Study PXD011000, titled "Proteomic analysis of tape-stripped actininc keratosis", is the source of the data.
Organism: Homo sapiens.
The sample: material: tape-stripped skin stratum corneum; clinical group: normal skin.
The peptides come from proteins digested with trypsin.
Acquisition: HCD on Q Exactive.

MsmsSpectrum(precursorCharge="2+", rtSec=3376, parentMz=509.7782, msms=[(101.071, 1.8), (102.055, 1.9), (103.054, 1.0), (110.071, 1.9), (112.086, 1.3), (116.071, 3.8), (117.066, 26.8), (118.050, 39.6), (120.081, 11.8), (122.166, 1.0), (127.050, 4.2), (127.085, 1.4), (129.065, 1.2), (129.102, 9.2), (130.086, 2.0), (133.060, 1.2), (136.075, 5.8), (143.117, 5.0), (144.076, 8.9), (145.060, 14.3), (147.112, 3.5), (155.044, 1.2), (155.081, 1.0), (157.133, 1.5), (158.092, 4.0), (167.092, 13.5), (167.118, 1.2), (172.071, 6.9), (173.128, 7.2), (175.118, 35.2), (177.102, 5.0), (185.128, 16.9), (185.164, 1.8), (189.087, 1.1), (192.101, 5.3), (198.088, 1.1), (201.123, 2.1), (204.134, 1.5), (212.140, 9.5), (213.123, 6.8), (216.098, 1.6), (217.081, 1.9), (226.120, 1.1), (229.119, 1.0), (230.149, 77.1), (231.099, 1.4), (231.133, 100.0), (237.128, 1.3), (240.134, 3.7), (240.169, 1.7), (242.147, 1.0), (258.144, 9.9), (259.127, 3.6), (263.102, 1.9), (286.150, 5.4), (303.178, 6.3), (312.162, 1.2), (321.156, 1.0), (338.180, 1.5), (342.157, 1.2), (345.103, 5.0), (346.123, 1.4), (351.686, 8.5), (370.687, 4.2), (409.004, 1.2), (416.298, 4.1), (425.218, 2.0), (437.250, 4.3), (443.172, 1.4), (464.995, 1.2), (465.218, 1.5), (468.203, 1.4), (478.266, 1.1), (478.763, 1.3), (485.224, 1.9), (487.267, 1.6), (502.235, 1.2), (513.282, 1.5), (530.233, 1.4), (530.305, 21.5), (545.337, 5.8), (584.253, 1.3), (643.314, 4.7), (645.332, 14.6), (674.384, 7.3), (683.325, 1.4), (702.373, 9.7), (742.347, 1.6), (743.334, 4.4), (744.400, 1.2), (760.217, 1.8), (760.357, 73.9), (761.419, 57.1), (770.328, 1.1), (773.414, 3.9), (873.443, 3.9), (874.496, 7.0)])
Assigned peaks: Imm-E (102.06), Imm-R-NH3 (112.09), a1 (117.07), b1 (145.06), y1-NH3 (158.09), y1 (175.12), a2 (230.15), b2-H2O (240.13), b2 (258.14), internal-SEE (346.12), y3 (416.30), y4 (545.34), y5 (674.38), y6 (761.42), y7 (874.50)
Putative peptide: (+57.02)-SLSEEIKR (confidence 85%)
Modified residues: carbamidomethylation on the N-terminus
Elemental formula: C42H75N13O16
Calculated monoisotopic mass: 1017.5455 Da
Mass error: -3.6 ppm
Share of listed intensity explained: 34%
Bond coverage: 6 of 7
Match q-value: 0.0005
From protein: Desmoplakin (DSP, P15924)
Location: 1404-1411
Measured neutral mass: 1017.542 Da
Residues whose order the peaks leave open: I6-K7